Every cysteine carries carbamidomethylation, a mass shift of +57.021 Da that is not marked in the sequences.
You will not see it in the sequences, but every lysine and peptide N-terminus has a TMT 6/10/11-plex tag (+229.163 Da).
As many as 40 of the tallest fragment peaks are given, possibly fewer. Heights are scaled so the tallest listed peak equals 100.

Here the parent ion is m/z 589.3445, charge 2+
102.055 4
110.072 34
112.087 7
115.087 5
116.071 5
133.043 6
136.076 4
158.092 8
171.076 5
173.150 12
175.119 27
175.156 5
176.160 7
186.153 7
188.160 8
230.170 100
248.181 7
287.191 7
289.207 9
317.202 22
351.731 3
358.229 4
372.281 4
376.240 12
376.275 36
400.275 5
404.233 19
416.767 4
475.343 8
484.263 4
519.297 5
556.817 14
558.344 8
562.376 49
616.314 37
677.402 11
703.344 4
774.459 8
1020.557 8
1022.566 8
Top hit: SSPDSVK
Estimated confidence: 99%
Elemental formula: C45[13C]8H90N10[15N]2O17
Mass error: -1.0 ppm
Matched intensity: 58%
Bonds covered: 6 of 6
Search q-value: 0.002
Species: Homo sapiens
Neutral mass: 1176.674 Da
Specificity: one end was not made by the enzyme
Order not shown by the fragments: none
Interpreted peaks: tag ion (230.170), y3 (562.376), b4 (616.314), y1 (376.275), b1 (317.202), b2 (404.233), a2 (376.240), y4 (677.402), a1 (289.207), y2 (475.343), y5 (774.459), b5 (703.344)

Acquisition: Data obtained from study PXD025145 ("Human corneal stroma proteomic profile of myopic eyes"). Taxon: Homo sapiens. Recorded for this sample: run type: fraction series; material: corneal stroma tissue (surgical lenticule); clinical group: myopia; tmt channels: low myopia (3 pools) and high myopia (3 pools); fraction: fraction 5. Proteolysis: trypsin. These are HCD spectra acquired on Q Exactive.